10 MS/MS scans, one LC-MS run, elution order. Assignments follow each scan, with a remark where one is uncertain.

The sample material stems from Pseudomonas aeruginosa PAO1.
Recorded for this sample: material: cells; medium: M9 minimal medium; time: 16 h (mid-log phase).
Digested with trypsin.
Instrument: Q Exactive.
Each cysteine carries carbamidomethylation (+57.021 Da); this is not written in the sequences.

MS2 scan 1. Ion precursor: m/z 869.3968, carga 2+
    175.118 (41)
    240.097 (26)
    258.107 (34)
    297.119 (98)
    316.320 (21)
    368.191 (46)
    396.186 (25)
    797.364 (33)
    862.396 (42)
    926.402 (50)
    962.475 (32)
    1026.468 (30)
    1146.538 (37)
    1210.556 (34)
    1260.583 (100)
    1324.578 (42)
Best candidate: EQGVNGQVEM(+15.99)AAAFDR (prob. 90%)
Theoretical neutral mass: 1736.7788 Da | Precursor mass error: +0.1 ppm | Explained intensity: 55% | Protein match: Phosphoribosylformylglycinamidine synthase (purL, Q9HXN2)
Marked peaks: 175.118 y1 | 240.097 b2-H2O | 258.107 b2 | 297.119 b3-H2O | 396.186 b4-H2O | 797.364 y7 | 926.402 y8 | 1210.556 y11 | 1324.578 y12

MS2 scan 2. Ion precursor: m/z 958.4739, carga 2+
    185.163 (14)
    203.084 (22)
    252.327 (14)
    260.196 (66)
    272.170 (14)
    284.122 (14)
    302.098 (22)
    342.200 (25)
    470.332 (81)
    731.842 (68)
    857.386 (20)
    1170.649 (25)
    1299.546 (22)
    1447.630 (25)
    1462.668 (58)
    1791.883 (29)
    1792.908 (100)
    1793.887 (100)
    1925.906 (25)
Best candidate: MADDAELSVHETFPILK (prob. 90%)
Theoretical neutral mass: 1914.9397 Da | Precursor mass error: -3.4 ppm | Explained intensity: 32% | Protein match: Glyceraldehyde-3-phosphate dehydrogenase-like protein (gap2, Q02PG5)
Marked peaks: 203.084 b2 | 260.196 y2 | 302.098 internal-ADD | 470.332 y4 | 1170.649 y10 | 1299.546 b12

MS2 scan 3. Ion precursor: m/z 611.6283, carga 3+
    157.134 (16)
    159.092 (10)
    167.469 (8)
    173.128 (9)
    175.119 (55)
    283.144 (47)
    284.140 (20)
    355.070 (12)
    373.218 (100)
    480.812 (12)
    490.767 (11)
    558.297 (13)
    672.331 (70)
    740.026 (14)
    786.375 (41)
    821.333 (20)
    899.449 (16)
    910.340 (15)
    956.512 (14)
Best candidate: FCETPWLLNPSDPTR (prob. 90%)
Theoretical neutral mass: 1831.8563 Da | Precursor mass error: +3.7 ppm | Explained intensity: 66% | Protein match: Penicillin-binding protein activator (PA4423, Q9HVZ2)
Marked peaks: 159.092 W immonium | 175.119 y1 | 284.140 internal-PW | 373.218 y3 | 672.331 y6 | 786.375 y7 | 821.333 b6 | 899.449 y8

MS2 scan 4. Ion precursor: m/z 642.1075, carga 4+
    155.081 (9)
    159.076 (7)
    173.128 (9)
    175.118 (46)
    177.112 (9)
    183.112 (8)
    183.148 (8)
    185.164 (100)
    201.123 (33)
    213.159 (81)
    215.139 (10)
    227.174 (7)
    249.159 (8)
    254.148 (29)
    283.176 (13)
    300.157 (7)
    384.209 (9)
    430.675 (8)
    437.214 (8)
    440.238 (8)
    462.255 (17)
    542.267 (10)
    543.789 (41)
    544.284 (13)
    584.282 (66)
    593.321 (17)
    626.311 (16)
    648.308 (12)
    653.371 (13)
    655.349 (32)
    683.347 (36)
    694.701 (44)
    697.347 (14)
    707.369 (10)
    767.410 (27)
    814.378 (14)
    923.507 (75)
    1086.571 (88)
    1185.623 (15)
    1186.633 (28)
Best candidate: VLISAPGKDVEATVVYGVNHEVLR (prob. 90%)
Theoretical neutral mass: 2564.3962 Da | Precursor mass error: +1.8 ppm | Explained intensity: 68% | Protein match: Glyceraldehyde-3-phosphate dehydrogenase (gap, P27726)
Marked peaks: 155.081 internal-PG | 159.076 internal-SA | 173.128 internal-IS-CO | 175.118 y1 | 183.112 internal-IS-H2O | 185.164 a2 | 201.123 internal-IS | 213.159 b2 | 227.174 internal-LI | 283.176 internal-PGK | 300.157 internal-VEA | 384.209 y6 2+ | 462.255 y8 2+ | 543.789 y9 2+ | 593.321 y10 2+ | 626.311 internal-PGKDVE | 653.371 y5 | 694.701 y19 3+ | 767.410 y6 | 923.507 y8 | 1086.571 y9 | 1185.623 y10

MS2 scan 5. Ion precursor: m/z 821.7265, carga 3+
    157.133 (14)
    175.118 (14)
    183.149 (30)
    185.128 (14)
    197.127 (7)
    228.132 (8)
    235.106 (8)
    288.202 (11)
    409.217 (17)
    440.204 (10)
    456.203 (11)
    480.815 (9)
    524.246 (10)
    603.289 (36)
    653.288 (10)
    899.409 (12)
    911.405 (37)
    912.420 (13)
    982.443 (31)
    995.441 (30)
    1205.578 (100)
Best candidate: VPVEGDAQDALYPINDLEDYAR (prob. 90%)
Theoretical neutral mass: 2462.1601 Da | Precursor mass error: -1.0 ppm | Explained intensity: 78% | Protein match: Rubredoxin-NAD(+) reductase (alkT, Q9HTK9)
Marked peaks: 157.133 internal-AL-CO | 175.118 y1 | 185.128 internal-AL | 197.127 b2 | 228.132 internal-IN | 235.106 internal-YA | 409.217 y3 | 524.246 y4 | 603.289 y10 2+ | 653.288 y5 | 911.405 b9 | 982.443 b10 | 995.441 y8 | 1205.578 y10

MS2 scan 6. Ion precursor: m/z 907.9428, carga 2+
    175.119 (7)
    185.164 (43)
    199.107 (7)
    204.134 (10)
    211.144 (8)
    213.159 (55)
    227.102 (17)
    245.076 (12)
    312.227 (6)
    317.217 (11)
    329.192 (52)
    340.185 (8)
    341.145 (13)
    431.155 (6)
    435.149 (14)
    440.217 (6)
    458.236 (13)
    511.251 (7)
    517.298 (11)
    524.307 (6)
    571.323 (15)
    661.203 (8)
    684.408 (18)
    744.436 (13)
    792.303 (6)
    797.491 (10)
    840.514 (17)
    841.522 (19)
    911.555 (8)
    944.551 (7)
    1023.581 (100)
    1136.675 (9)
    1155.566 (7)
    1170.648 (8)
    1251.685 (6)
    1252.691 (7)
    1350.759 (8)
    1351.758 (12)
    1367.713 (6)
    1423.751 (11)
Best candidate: EDFGDDLPEIILEPGR (prob. 99%)
Theoretical neutral mass: 1813.8734 Da | Precursor mass error: -1.3 ppm | Explained intensity: 56% | Protein match: ornithine decarboxylase (speC, Q9HVQ3)
Marked peaks: 175.119 y1 | 199.107 internal-PE-CO | 211.144 internal-LP | 227.102 internal-PE | 245.076 b2 | 329.192 y3 | 340.185 internal-LPE | 431.155 b4-H2O | 435.149 internal-DFGD | 440.217 y4-H2O | 458.236 y4 | 571.323 y5 | 661.203 b6-H2O | 684.408 y6 | 792.303 b7 | 797.491 y7 | 1023.581 y9 | 1136.675 y10 | 1251.685 y11 | 1252.691 y11 13C | 1423.751 y13

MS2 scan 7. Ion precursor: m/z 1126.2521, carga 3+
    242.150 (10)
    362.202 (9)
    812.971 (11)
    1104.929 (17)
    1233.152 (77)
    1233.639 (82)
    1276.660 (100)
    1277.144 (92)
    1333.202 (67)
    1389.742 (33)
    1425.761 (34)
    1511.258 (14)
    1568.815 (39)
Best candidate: LQNGDALLSPLLNLAERPATSPSPAFSAEGSPR (prob. 60%)
Marked peaks: 242.150 b2 | 1233.152 y24 2+ | 1276.660 y25 2+ | 1333.202 y26 2+ | 1389.742 y27 2+

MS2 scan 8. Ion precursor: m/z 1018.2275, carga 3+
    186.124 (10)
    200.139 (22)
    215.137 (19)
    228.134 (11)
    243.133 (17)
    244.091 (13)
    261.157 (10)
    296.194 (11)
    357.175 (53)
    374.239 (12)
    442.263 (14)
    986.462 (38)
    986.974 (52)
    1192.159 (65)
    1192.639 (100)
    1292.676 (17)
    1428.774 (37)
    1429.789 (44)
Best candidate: LENISLPALTIDDTKPLTIDVVTTDIGGK (prob. 60%)
Marked peaks: 186.124 y2-H2O | 215.137 a2 | 228.134 internal-IGG | 243.133 b2 | 261.157 y3 | 357.175 b3 | 374.239 y4 | 1192.159 y23 2+ | 1428.774 y14 | 1429.789 y14 13C

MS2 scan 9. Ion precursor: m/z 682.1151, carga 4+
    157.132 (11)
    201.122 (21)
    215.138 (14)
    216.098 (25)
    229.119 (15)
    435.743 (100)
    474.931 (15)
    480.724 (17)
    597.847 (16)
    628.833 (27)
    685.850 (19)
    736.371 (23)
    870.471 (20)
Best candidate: TNLDKLVLDLETNGTLDPEEAIRR (prob. 60%)
Marked peaks: 201.122 internal-LD-CO | 215.138 internal-TL | 216.098 b2 | 229.119 internal-LD | 435.743 y7 2+ | 628.833 y11 2+ | 685.850 y12 2+ | 736.371 y13 2+ | 870.471 y7

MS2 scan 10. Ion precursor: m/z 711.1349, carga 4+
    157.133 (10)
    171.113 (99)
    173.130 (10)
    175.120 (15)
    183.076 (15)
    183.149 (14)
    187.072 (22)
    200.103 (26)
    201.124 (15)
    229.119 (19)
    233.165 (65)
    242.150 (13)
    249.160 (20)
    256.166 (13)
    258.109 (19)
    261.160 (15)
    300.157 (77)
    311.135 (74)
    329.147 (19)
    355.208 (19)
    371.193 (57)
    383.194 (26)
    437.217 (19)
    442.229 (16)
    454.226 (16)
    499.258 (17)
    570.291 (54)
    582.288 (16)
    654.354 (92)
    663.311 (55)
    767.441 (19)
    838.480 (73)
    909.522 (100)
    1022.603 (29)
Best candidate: AVEAQAPLGDAQQAVLGEALAAIGELHAK (prob. 90%)
Theoretical neutral mass: 2840.5032 Da | Precursor mass error: +2.6 ppm | Explained intensity: 79% | Protein match: Serine/threonine protein kinase (PA5006, Q9HUF9)
Marked peaks: 171.113 b2 | 187.072 internal-DA | 200.103 internal-AQ | 201.124 y2-NH3 | 229.119 internal-VE | 242.150 internal-AIG | 256.166 internal-ALA | 258.109 internal-GEA | 300.157 b3 | 311.135 internal-EAQ-H2O | 329.147 internal-EAQ | 355.208 y3 | 371.193 b4 | 383.194 internal-PLGD | 437.217 internal-GELH | 499.258 b5 | 570.291 b6 | 582.288 internal-PLGDAQ | 654.354 y6 | 767.441 y7 | 838.480 y8 | 909.522 y9 | 1022.603 y10